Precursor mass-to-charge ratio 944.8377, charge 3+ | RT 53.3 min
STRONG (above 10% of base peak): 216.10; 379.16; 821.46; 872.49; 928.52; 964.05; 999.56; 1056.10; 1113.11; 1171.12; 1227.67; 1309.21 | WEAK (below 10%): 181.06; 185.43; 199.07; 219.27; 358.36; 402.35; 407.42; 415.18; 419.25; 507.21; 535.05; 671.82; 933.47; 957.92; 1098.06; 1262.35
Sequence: SQYLDDIAALTGATVIREEVGLQLEK
ID confidence: 90%
Modifications: none | Elemental formula: C124H206N32O43 | Theoretical neutral mass: 2831.4917 Da | Matched intensity: 79% | Cleavages seen: 8 of 25 | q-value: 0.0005 | Residues whose order the peaks leave open: S1-Q2, L10-T11, G12-K26
Fragment ions:
999.56 y(19)^2
1171.12 y(22)^2
1309.21 y(24)^2
1227.67 y(23)^2
964.05 y(18)^2
216.10 b(2)
379.16 b(3)
928.52 y(17)^2
1056.10 y(20)^2
821.46 y(15)^2
507.21 internal YLDD
199.07 b(2)-NH3

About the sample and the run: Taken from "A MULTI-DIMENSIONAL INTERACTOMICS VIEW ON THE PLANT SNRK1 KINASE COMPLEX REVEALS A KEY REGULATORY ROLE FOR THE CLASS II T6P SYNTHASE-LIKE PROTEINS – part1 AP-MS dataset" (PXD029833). The specimen is from Arabidopsis thaliana. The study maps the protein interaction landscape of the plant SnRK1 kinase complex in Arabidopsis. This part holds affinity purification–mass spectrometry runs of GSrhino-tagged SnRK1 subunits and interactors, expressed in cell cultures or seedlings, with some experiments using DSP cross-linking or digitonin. Digestion was done with trypsin.